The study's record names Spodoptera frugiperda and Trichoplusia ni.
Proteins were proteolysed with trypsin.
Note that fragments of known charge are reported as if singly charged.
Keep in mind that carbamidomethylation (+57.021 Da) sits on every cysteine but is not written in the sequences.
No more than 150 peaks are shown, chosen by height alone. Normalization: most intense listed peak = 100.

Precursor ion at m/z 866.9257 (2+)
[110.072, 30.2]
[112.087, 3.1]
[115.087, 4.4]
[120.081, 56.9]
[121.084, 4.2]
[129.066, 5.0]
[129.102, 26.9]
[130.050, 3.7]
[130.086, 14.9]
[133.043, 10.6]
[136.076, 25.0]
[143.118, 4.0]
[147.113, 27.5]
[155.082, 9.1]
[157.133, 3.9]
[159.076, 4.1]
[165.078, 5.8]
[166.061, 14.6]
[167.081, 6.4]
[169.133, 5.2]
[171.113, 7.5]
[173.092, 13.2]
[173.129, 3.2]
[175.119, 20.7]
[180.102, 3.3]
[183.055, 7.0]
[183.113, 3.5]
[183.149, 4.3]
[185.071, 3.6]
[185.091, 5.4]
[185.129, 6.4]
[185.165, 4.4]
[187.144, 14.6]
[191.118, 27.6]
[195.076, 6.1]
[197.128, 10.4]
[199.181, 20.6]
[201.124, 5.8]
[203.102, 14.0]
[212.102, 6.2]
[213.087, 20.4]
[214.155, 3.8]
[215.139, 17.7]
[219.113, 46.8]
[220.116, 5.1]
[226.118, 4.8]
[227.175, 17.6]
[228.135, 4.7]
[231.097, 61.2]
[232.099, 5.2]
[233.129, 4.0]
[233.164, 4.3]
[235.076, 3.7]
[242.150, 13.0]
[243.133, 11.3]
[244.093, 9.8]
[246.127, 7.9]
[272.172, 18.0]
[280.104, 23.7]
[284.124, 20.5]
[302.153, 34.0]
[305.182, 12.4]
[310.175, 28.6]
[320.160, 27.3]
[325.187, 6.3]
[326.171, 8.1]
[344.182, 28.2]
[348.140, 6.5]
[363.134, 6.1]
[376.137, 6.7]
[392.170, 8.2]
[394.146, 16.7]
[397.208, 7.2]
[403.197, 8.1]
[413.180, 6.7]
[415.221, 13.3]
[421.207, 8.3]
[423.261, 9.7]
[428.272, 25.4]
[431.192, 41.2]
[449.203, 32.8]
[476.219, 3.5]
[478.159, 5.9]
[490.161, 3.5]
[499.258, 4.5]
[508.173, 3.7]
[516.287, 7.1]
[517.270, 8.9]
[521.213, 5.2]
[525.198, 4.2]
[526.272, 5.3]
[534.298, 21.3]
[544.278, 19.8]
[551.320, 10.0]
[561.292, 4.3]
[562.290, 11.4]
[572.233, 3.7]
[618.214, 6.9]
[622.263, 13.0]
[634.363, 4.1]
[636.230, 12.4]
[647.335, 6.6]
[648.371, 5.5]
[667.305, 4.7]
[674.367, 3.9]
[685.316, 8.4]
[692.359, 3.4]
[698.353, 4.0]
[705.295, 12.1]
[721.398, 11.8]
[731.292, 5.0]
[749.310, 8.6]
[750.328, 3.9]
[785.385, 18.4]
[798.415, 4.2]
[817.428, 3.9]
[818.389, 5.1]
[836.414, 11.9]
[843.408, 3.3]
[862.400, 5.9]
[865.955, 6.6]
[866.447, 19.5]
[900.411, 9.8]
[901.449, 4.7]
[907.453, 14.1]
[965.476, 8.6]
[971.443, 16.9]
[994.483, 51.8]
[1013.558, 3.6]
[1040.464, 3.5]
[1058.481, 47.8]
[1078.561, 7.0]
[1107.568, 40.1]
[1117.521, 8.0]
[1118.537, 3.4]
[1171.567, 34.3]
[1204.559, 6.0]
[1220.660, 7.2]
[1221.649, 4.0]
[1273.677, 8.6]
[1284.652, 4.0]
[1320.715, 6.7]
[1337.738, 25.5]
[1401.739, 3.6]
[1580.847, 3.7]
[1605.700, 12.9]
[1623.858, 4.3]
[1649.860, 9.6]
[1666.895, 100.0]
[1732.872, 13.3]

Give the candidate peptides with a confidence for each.
  FATEIISADSM[Oxidation]QIYK	0.99

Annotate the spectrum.
120.081 imm(F), 121.084 imm(F) M+1, 129.102 y1-H2O, 130.086 y1-NH3, 136.076 imm(Y), 147.113 y1, 191.118 a2, 219.113 b2, 220.116 b2 M+1, 302.153 b3-H2O, 310.175 y2, 320.160 b3, 326.171 internal TEI-H2O, 344.182 internal TEI, 363.134 internal SM[Oxidation]Q, 415.221 internal ATEI, 421.207 a4, 423.261 y3, 431.192 b4-H2O, 449.203 b4, 476.219 internal SM[Oxidation]QI, 478.159 internal DSM[Oxidation]Q, 534.298 y4-NH3, 544.278 b5-H2O, 551.320 y4, 562.290 b5, 698.353 y5, 785.385 y6, 836.414 y7-CH4SO, 900.411 y7, 907.453 y8-CH4SO, 971.443 y8, 994.483 y9-CH4SO, 1040.464 y9-H2O, 1058.481 y9, 1107.568 y10-CH4SO, 1118.537 b11-CH4SO, 1171.567 y10, 1220.660 y11-CH4SO, 1284.652 y11

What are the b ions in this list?
b2, b3, b4 and b5.

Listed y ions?
y1, y2, y3, y4, y5, y6, y7, y8, y9, y10 and y11.